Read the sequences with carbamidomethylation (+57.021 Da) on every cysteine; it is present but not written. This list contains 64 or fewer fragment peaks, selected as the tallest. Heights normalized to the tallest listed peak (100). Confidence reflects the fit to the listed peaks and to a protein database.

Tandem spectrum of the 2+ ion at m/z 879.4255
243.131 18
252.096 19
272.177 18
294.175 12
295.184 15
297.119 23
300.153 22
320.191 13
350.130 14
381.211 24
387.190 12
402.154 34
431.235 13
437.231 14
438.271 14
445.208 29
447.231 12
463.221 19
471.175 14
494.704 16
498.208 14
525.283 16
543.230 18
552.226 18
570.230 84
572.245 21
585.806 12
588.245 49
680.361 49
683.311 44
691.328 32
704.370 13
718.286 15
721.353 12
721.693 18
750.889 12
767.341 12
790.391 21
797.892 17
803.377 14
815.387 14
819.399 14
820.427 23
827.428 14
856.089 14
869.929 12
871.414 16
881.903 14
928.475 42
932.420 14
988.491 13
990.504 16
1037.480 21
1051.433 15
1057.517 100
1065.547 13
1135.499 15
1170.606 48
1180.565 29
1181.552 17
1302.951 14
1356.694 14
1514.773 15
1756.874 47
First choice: ENASWIETFGLESFK, high
Modified residues: none; Mass error: +3.2 ppm; Share of listed intensity explained: 41%; Cleavages seen: 10 of 14; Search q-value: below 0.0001; Taxon: Flavobacterium johnsoniae; Measured neutral mass: 1756.836 Da
Peak annotations: y2 +FK (294.175), y3 +S (381.211), y6 +GLE (680.361), y7 +F (827.428), y8 +T (928.475), y9 +E (1057.517), y10 +I (1170.606), y10^2 (585.806), y11 +W (1356.694), y13 +AS (1514.773), b5 (588.245), b10 (1135.499), b3-H2O (297.119), b5-H2O (570.230), b6-H2O (683.311), int(GLE) (300.153), int(GLES) (387.190)
Another precursor seems to contribute: IFSDIDVFDIEVDTK (2+), giving b4 (463.221), b6 (691.328), y9 (1065.547), y10 (1180.565)

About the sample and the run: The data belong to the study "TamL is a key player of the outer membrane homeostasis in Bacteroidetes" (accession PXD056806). The sample analysed here came from Flavobacterium johnsoniae. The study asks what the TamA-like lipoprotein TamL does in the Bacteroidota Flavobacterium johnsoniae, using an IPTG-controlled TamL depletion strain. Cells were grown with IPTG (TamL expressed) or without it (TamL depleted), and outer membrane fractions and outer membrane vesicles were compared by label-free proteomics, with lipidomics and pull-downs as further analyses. Experimental condition: medium: CYE medium. Digestion: trypsin. The data come from timsTOF Pro.